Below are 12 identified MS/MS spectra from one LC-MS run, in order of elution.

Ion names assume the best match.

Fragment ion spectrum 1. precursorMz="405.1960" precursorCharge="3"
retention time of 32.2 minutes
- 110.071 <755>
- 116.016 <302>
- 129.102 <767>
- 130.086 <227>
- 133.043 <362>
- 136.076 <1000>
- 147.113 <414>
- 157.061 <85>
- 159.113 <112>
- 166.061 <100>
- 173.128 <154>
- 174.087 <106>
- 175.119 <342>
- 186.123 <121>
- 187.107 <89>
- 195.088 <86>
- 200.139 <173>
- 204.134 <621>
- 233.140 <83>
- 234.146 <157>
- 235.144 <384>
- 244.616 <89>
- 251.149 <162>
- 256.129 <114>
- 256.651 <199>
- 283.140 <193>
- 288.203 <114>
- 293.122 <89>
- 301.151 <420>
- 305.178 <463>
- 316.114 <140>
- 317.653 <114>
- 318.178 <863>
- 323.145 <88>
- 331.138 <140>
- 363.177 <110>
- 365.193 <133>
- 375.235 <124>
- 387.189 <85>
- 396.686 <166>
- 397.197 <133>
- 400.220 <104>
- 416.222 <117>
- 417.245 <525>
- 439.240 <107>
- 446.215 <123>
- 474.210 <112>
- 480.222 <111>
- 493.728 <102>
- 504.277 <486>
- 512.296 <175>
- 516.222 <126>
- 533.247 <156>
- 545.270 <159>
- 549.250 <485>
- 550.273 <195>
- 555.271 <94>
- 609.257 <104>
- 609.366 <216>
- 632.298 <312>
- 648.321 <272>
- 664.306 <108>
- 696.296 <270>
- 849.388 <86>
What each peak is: 147.113 = y1 +K; 204.134 = y2 +G; 318.178 = y3 +N; 417.245 = y4 +V; 504.277 = y5 +S; 664.306 = y6 +C(+57.02); 396.686 = y7^2 +Q; 849.388 = y8 +G; 493.728 = y9^2 +H; 365.193 = b3 +NLH; 550.273 = b5 +GQ; 129.102 = y1-H2O; 130.086 = y1-NH3; 186.123 = y2-H2O; 187.107 = y2-NH3; 301.151 = y3-NH3; 400.220 = y4-NH3; 533.247 = b5-NH3; 200.139 = a2; 323.145 = internal HGQ; 110.071 = imm H; 133.043 = imm C(cam)
ID: NLHGQC(+57.02)SVNGK
Conf.: near certain
Also possible: none
Intensity explained: 47%
Order not fixed by the main ion series: N1-L2

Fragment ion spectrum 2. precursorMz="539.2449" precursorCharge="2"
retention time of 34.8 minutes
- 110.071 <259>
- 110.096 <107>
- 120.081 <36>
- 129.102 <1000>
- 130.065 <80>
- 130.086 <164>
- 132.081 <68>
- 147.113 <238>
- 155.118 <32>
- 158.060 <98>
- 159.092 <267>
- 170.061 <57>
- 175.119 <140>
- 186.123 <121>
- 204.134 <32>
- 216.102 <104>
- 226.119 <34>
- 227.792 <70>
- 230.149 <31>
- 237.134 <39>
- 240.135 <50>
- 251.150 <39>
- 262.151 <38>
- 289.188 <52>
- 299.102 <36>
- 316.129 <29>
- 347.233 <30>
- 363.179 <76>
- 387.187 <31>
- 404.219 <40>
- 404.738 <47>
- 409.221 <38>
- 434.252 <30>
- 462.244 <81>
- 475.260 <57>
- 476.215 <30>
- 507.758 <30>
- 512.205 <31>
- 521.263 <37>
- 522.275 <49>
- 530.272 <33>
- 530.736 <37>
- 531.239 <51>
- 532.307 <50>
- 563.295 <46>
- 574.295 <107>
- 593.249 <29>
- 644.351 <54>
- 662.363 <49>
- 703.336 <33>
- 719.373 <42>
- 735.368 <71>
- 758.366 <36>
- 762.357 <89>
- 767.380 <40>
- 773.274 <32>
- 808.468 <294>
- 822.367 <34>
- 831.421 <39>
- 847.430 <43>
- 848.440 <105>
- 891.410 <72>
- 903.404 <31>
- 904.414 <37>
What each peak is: 147.113 = y1 +K; 289.188 = y3 +AA; 404.219 = y4 +D; 532.307 = y5 +K; 762.357 = y7 +DD; 891.410 = y8 +E; 316.129 = b2 +WE; 129.102 = y1-H2O; 130.086 = y1-NH3; 387.187 = y4-NH3; 530.736 = parent-NH3^2; 159.092 = imm W
ID: WEDDKDAAK
Conf.: near certain
Also possible: none
Intensity explained: 39%
Order not fixed by the main ion series: none

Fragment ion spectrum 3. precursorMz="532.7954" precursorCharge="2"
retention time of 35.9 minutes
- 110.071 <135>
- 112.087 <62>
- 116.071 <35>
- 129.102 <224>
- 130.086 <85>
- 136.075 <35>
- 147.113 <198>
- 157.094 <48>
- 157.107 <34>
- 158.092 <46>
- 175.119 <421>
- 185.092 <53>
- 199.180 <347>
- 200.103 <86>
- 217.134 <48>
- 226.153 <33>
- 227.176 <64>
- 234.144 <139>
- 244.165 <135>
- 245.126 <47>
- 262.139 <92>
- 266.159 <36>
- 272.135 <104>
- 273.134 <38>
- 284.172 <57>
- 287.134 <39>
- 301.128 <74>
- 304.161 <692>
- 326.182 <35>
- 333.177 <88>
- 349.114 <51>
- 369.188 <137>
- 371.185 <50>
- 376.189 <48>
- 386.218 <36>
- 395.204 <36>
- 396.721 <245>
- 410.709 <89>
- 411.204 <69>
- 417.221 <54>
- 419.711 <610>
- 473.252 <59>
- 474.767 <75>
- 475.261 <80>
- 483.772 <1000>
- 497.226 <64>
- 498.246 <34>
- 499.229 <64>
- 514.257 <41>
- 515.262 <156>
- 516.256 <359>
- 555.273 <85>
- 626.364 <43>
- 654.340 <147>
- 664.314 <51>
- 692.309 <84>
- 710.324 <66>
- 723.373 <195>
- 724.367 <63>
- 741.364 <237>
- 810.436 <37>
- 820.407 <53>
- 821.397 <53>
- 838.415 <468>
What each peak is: 147.113 = y1 +K; 284.172 = y2 +H; 741.364 = y6; 371.185 = y6^2; 838.415 = y7 +P; 419.711 = y7^2; 227.176 = b2 +LL; 129.102 = y1-H2O; 130.086 = y1-NH3; 266.159 = y2-H2O; 395.204 = y3-NH3; 820.407 = y7-H2O; 821.397 = y7-NH3; 410.709 = y7-H2O^2; 199.180 = a2; 692.309 = internal PSNQQH; 110.071 = imm H
ID: LLPSNQQHK
Conf.: near certain
Also possible: none
Intensity explained: 33%
Order not fixed by the main ion series: S4-Q7

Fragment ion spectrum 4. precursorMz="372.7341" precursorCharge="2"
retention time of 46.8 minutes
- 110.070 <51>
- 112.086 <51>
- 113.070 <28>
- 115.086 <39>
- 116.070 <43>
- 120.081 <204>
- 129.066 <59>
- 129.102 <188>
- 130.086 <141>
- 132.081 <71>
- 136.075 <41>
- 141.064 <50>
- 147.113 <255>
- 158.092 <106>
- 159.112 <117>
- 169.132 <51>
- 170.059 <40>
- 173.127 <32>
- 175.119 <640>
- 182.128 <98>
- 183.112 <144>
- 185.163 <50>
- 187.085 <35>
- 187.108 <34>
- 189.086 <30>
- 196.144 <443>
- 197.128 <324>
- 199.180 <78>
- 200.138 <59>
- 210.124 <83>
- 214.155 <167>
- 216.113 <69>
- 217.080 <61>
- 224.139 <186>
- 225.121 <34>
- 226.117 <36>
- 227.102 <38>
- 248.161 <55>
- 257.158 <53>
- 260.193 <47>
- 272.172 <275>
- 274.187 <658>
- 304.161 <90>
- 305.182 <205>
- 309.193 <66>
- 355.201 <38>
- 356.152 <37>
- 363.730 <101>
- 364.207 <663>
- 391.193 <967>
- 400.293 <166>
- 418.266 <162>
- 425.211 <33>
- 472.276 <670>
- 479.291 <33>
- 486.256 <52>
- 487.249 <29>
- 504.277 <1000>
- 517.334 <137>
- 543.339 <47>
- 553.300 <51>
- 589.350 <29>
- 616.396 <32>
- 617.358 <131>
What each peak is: 147.113 = y1 +K; 248.161 = y2 +T; 305.182 = y3 +G; 418.266 = y4 +I; 517.334 = y5 +V; 616.396 = y6 +V; 129.102 = y1-H2O; 130.086 = y1-NH3; 210.124 = b2-H2O; 309.193 = b3-H2O; 200.138 = a2; 363.730 = parent-H2O^2
ID: QVVIGTK
Conf.: very likely
Also possible: none
Intensity explained: 15%
Order not fixed by the main ion series: none

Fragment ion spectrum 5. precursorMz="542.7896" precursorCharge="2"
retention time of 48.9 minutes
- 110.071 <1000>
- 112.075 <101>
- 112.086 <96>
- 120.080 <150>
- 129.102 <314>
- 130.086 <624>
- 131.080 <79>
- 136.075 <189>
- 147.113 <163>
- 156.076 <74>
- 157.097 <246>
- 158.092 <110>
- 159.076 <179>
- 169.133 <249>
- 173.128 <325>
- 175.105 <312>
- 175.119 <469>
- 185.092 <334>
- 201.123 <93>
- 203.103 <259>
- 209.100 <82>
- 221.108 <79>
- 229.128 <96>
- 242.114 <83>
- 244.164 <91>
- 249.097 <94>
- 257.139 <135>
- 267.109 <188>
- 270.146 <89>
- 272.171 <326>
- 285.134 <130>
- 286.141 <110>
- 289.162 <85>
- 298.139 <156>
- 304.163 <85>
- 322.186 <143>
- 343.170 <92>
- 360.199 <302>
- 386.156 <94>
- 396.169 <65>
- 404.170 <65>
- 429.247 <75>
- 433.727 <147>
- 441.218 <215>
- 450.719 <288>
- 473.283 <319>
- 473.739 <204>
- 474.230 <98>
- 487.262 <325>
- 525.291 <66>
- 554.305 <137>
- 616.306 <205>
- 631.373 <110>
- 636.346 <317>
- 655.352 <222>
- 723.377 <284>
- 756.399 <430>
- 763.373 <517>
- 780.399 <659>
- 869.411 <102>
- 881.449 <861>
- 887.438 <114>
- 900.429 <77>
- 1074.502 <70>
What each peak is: 175.119 = y1 +R; 304.163 = y2 +E; 631.373 = y5 +TLL; 159.076 = b2 +SA; 158.092 = y1-NH3; 242.114 = b3-H2O; 131.080 = a2; 110.071 = imm H; 112.086 = imm R-NH3
ID: SATGHTLLER
Conf.: very likely
Also possible: none
Intensity explained: 16%
Order not fixed by the main ion series: S1-A2, T3-H5, T6-L8
Likely also present: TTTGSYIANR, charge 2, m/z 542.27; its peaks: 203.103 = b2; 289.162 = y2; 360.199 = y3; 473.283 = y4; 636.346 = y5; 723.377 = y6; 780.399 = y7; 881.449 = y8

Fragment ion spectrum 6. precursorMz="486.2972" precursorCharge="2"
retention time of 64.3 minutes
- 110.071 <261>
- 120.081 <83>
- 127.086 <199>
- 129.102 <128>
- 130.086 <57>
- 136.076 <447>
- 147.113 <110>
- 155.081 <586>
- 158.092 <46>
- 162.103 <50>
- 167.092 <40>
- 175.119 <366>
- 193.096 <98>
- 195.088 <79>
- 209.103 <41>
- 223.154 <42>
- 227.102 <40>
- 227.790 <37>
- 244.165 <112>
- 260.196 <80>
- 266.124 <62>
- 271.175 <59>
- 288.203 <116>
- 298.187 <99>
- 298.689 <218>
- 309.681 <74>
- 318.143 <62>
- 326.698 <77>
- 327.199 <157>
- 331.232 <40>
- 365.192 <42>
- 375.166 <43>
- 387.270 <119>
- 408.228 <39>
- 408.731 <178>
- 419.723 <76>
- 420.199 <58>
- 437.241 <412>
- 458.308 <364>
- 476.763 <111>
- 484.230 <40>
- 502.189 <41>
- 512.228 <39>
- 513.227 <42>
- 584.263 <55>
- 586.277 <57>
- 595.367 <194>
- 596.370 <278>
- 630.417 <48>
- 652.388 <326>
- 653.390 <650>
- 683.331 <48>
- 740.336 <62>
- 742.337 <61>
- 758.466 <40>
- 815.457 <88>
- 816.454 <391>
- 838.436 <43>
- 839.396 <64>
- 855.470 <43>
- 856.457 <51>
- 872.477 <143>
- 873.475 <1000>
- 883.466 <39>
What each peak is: 147.113 = y1 +K; 260.196 = y2 +L; 331.232 = y3 +A; 630.417 = y6 +TVV; 129.102 = y1-H2O; 130.086 = y1-NH3
ID: VNQTVVALK
Conf.: very likely
Also possible: none
Intensity explained: 5%
Order not fixed by the main ion series: V1-Q3, T4-V6

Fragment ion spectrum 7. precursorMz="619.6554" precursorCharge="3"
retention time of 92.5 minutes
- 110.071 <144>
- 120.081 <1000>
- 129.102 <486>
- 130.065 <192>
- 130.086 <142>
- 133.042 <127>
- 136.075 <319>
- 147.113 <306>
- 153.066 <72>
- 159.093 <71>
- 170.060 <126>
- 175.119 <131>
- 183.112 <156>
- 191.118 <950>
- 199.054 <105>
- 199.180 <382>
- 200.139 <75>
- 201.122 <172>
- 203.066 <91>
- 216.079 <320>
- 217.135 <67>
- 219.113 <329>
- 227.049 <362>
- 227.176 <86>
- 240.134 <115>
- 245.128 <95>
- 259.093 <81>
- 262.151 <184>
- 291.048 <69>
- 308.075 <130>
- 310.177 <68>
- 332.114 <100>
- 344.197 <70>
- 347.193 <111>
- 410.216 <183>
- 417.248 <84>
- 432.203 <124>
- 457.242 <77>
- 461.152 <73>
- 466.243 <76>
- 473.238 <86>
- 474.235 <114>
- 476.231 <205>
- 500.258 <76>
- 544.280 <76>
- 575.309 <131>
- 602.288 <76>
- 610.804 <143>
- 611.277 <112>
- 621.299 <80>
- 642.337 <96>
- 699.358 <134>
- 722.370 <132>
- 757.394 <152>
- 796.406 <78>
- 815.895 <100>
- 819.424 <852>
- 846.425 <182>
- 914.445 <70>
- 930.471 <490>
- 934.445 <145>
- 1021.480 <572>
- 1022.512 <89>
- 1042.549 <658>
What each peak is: 175.119 = y1 +R; 432.203 = y3 +PC(+57.02); 642.337 = y5 +PL; 699.358 = y6 +G; 846.425 = y7 +F; 1042.549 = y9 +PV; 815.895 = y14^2; 227.176 = b2 +IL; 199.180 = a2; 344.197 = internal PVF; 461.152 = internal SDEE; 120.081 = imm F; 133.042 = imm C(cam)
ID: ILSDEEKPVFGPLPC(+57.02)R
Conf.: very likely
Also possible: none
Intensity explained: 25%
Order not fixed by the main ion series: S3-K7, P8-V9, P12-L13, P14-C15
Likely also present: AFSDPFVEAEK, charge 2, m/z 620.30; its peaks: 147.113 = y1; 219.113 = b2; 347.193 = y3; 476.231 = y4; 722.370 = y6; 819.424 = y7; 934.445 = y8; 1021.480 = y9

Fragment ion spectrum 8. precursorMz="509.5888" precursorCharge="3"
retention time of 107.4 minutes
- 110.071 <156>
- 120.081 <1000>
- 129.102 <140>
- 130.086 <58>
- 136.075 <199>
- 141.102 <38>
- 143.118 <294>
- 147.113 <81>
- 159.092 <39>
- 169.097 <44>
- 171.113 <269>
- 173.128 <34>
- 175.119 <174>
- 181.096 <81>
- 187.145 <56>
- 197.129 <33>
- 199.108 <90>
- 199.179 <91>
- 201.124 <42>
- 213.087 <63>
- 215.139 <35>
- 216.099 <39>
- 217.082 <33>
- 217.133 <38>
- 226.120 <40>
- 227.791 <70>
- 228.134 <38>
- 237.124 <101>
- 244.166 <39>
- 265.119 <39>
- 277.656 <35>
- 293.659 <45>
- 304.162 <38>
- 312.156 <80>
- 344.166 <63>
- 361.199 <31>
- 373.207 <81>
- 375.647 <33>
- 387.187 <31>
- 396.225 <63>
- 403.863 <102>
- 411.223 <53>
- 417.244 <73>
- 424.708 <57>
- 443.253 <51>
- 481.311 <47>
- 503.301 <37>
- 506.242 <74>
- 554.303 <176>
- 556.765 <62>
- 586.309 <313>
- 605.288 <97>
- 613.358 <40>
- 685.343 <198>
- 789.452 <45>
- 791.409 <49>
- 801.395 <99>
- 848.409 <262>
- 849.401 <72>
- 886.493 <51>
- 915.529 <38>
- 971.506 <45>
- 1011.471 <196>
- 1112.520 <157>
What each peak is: 175.119 = y1 +R; 304.162 = y2 +E; 417.244 = y3 +L; 554.303 = y4 +H; 277.656 = y4^2; 685.343 = y5 +M; 848.409 = y6 +Y; 424.708 = y6^2; 1011.471 = y7 +Y; 506.242 = y7^2; 1112.520 = y8 +T; 556.765 = y8^2; 605.288 = y9^2 +P; 403.863 = y9^3; 171.113 = b2 +GL; 143.118 = a2; 181.096 = internal PT-H2O; 199.108 = internal PT; 237.124 = internal TY-CO; 265.119 = internal TY; 110.071 = imm H; 120.081 = imm F; 136.075 = imm Y
ID: GLFPTYYMHLER
Conf.: near certain
Also possible: none
Intensity explained: 62%
Order not fixed by the main ion series: G1-L2

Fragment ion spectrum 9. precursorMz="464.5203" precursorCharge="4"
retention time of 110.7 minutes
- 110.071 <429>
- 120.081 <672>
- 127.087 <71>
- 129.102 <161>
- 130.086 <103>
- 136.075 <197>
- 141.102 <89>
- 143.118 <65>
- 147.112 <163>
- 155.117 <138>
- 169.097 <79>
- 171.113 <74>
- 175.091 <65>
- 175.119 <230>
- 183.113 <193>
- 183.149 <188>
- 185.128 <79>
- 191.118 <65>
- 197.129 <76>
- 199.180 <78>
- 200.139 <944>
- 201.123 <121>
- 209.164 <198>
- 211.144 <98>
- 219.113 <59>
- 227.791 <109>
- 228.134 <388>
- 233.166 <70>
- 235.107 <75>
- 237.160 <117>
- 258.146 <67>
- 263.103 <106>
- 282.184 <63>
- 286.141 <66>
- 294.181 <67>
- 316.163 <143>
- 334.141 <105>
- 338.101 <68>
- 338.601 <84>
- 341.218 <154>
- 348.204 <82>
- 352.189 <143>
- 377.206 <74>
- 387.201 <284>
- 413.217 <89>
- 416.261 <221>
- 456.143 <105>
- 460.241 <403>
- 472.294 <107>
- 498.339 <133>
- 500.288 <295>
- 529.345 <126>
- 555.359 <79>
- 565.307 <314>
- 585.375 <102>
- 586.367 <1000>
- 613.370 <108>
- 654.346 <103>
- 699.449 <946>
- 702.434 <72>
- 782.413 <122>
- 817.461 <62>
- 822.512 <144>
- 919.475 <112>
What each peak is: 147.112 = y1 +K; 413.217 = y3 +HE; 654.346 = y5 +LQ; 782.413 = y6 +Q; 919.475 = y7 +H; 460.241 = y7^2; 565.307 = y9^2 +PI; 377.206 = y9^3; 211.144 = b2 +LP; 282.184 = b3 +A; 500.288 = b5 +FA; 613.370 = b6 +L; 129.102 = y1-H2O; 130.086 = y1-NH3; 258.146 = y2-H2O; 183.149 = a2; 472.294 = a5; 585.375 = a6; 316.163 = internal PAF; 348.204 = internal PIH; 387.201 = internal PAFA; 110.071 = imm H; 120.081 = imm F
ID: LPAFALIPIHQLQHEK
Conf.: near certain
Also possible: none
Intensity explained: 37%
Order not fixed by the main ion series: L1-P2, F4-A5, P8-I9, L12-Q13, H14-E15
Likely also present: NLLGLALGR, charge 2, m/z 463.79; its peaks: 175.119 = y1; 228.134 = b2; 341.218 = b3; 416.261 = y4; 529.345 = y5; 586.367 = y6; 699.449 = y7

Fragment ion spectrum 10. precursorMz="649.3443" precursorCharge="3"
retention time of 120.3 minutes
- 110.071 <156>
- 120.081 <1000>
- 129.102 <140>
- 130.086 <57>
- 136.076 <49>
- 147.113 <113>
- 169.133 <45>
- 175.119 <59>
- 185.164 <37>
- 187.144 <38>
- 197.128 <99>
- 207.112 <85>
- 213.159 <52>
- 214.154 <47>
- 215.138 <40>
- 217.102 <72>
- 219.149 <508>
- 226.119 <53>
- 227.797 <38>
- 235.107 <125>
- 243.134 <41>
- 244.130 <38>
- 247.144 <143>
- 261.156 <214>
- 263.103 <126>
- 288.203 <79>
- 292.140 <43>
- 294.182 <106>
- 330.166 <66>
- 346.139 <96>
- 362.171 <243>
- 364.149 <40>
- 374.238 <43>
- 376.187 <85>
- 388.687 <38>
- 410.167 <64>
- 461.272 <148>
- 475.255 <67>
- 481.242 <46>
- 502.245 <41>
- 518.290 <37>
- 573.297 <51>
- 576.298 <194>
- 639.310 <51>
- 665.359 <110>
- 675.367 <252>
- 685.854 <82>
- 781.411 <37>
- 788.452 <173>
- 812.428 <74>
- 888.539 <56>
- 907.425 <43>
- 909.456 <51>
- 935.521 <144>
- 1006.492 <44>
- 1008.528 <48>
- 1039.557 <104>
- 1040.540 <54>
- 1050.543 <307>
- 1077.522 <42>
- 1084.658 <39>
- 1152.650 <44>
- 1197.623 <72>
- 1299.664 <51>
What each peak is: 147.113 = y1 +K; 294.182 = y2 +F; 197.128 = y3^2 +V; 781.411 = y6 +WMA; 909.456 = y7 +Q; 1008.528 = y8 +V; 573.297 = y9^2 +H; 1299.664 = y11 +PG; 685.854 = y12^2 +A; 235.107 = b2 +FS; 364.149 = b3 +E; 576.298 = b5 +LV; 129.102 = y1-H2O; 130.086 = y1-NH3; 346.139 = b3-H2O; 207.112 = a2; 226.119 = internal APG; 292.140 = internal PGH; 330.166 = internal SEL; 110.071 = imm H; 120.081 = imm F
ID: FSELVAPGHVQWMAVFK
Conf.: very likely
Also possible: none
Intensity explained: 40%
Order not fixed by the main ion series: F1-S2, L4-V5, P7-G8, W12-A14

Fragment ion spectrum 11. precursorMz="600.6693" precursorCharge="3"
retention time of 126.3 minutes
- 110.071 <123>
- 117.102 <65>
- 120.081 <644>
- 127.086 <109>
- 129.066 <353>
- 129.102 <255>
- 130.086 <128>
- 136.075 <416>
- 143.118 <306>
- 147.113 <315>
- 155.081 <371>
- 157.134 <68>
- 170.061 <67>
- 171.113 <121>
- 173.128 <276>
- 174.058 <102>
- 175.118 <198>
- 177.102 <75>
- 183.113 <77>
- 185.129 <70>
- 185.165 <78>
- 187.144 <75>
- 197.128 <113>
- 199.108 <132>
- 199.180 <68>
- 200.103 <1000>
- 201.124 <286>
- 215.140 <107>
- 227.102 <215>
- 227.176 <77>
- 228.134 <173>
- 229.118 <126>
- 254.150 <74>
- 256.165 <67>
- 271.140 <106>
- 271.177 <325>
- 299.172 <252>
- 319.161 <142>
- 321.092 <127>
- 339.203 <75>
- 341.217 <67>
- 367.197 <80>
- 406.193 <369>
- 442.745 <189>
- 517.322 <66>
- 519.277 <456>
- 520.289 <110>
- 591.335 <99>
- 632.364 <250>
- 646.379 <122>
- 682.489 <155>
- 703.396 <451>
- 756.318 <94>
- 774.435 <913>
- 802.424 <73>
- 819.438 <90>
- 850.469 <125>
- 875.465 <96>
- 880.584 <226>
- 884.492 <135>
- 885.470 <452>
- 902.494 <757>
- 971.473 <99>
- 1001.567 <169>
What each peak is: 147.113 = y1 +K; 646.379 = y6; 850.469 = y8 +GF; 229.118 = b2 +DI; 129.102 = y1-H2O; 130.086 = y1-NH3; 215.140 = y4-NH3^2; 819.438 = b8-H2O; 201.124 = a2; 110.071 = imm H; 120.081 = imm F
ID: DIIHTIGSLGFEASLVK
Conf.: very likely
Also possible: none
Intensity explained: 17%
Order not fixed by the main ion series: D1-I2, I3-L9, G10-F11, E12-V16

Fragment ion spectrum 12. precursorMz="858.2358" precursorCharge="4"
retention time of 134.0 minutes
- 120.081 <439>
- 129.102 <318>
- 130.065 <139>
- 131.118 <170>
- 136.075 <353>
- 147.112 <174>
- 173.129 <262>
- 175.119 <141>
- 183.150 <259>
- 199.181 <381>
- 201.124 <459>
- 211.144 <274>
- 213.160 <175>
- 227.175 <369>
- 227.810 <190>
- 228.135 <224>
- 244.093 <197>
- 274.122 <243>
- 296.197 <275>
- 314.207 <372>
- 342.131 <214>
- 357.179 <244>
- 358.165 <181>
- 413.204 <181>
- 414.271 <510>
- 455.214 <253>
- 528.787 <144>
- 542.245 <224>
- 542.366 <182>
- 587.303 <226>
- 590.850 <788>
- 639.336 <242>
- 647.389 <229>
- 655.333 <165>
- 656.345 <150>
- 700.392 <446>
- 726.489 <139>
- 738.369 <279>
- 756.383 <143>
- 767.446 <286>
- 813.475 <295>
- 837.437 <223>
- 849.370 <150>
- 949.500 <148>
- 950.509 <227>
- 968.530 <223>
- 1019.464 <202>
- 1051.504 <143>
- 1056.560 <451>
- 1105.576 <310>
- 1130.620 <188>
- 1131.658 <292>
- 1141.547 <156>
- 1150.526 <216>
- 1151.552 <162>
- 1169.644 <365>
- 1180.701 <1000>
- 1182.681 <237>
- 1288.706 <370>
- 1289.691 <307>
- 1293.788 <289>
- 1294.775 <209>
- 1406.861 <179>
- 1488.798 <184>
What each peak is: 147.112 = y1 +K; 414.271 = y4 +PLG; 542.366 = y5 +K; 726.489 = y7 +AL; 1180.701 = y11; 590.850 = y11^2; 1293.788 = y12 +L; 647.389 = y12^2; 1406.861 = y13 +I; 587.303 = b5; 700.392 = b6 +L; 813.475 = b7 +L; 1056.560 = b9 +NE; 528.787 = b9^2; 1169.644 = b10 +L; 129.102 = y1-H2O; 296.197 = internal LTV-H2O; 314.207 = internal LTV; 342.131 = internal PED; 357.179 = internal LNE; 413.204 = internal PSVE; 455.214 = internal LPED; 542.245 = internal PSVEE; 639.336 = internal PEDIAL; 655.333 = internal PSVEEL
ID: TKDELLLNELPSVEELTVILPEDIALKPLGK
Conf.: very likely
Also possible: none
Intensity explained: 46%
Order not fixed by the main ion series: T1-L5, N8-E9, P11-V18, P21-I24, A25-L26, P28-G30

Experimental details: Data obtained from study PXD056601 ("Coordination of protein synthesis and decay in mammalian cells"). Organism of origin: Mus musculus. enzyme=trypsin. Instrument and fragmentation method: Orbitrap Exploris 480, HCD.